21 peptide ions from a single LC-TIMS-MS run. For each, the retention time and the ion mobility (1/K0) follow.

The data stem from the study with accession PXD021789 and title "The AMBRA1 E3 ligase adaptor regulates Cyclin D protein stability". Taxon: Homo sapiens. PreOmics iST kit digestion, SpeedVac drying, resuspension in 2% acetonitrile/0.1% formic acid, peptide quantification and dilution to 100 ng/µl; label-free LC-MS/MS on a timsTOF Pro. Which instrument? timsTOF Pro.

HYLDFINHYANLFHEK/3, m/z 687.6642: 27.0 min, 1/K0 0.951
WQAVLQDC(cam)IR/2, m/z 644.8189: 19.2 min, 1/K0 0.948
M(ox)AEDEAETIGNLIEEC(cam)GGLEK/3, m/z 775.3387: 27.7 min, 1/K0 0.988
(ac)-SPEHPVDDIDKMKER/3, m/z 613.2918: 20.4 min, 1/K0 0.903
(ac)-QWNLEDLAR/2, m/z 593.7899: 17.8 min, 1/K0 0.917
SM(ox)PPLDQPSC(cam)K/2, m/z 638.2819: 7.2 min, 1/K0 0.927
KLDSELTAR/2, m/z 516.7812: 6.6 min, 1/K0 0.861
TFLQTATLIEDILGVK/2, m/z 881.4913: 43.5 min, 1/K0 1.114
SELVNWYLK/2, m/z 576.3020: 22.5 min, 1/K0 0.930
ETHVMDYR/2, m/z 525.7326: 5.9 min, 1/K0 0.876
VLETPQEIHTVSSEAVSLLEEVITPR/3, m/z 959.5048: 41.6 min, 1/K0 1.102
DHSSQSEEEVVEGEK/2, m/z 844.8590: 7.2 min, 1/K0 1.050
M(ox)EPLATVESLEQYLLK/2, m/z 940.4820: 37.4 min, 1/K0 1.157
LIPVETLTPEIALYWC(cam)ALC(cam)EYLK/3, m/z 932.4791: 46.9 min, 1/K0 1.132
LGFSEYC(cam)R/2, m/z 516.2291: 13.9 min, 1/K0 0.857
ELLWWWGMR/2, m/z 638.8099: 16.1 min, 1/K0 0.944
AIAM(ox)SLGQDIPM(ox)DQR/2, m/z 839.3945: 16.0 min, 1/K0 1.069
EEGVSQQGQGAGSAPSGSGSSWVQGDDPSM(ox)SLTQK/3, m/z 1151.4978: 17.2 min, 1/K0 1.077
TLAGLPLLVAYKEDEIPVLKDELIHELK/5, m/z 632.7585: 35.8 min, 1/K0 0.933
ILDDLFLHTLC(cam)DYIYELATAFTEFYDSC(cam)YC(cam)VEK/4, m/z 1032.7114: 47.2 min, 1/K0 1.094
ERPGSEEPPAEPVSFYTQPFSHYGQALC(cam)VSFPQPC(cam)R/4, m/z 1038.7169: 29.4 min, 1/K0 1.042